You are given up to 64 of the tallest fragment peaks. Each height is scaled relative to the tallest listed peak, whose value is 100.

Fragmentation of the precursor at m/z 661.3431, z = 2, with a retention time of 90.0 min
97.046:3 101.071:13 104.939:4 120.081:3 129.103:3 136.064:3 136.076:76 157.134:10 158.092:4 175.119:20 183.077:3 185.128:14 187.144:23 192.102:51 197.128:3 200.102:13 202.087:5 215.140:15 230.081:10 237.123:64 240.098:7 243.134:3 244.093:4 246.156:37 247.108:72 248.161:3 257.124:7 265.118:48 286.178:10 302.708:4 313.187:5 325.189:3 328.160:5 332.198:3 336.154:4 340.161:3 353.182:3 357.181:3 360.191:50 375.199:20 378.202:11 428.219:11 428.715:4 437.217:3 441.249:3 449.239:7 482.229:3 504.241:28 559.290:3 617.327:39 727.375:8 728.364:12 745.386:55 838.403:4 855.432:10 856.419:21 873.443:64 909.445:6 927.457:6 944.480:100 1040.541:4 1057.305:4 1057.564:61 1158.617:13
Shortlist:
#1 YTLAQQLEEAR (confident, 99%)
Molecular formula: C57H92N16O20
Calculated mass: 1320.6674 Da
Precursor mass error: +3.2 ppm
Bonds covered: 10 of 10
Protein: Paramyosin (unc-15, P10567)
Location: 233-243
Peak identities:
* 944.48 = y8+
* 136.08 = imm(Y)
* 247.11 = b2-H2O+
* 237.12 = a2+
* 873.44 = y7+
* 1057.56 = y9+
* 745.39 = y6+
* 360.19 = b3-H2O+
* 265.12 = b2+
* 617.33 = y5+
* 246.16 = y2+
* 504.24 = y4+
* 187.14 = internal TL-CO
* 856.42 = y7-NH3+
* 375.20 = y3+
* 175.12 = y1+
* 215.14 = internal TL
* 185.13 = internal LA
* 101.07 = imm(Q)
* 200.10 = internal AQ
* 1158.62 = y10+
* 728.36 = y6-NH3+
* 428.22 = y7-H2O++
* 378.20 = b3+
* 157.13 = internal LA-CO
* 855.43 = y7-H2O+
* 286.18 = internal TLA
* 727.38 = y6-H2O+
* 449.24 = b4+
* 257.12 = internal QQ
* 927.46 = y8-NH3+
* 313.19 = internal LAQ
* 328.16 = internal AQQ
* 1040.54 = y9-NH3+
* 428.72 = y7-NH3++
* 158.09 = y1-NH3+
* 197.13 = internal TL-H2O
* 243.13 = internal LE
* 441.25 = internal LAQQ
* 559.29 = b5-H2O+

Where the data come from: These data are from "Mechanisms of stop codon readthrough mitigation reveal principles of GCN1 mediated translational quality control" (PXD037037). Species listed for the study: Caenorhabditis elegans and Homo sapiens. Protease for the digest: trypsin. Spectra were acquired by HCD fragmentation; the instrument was Q Exactive HF.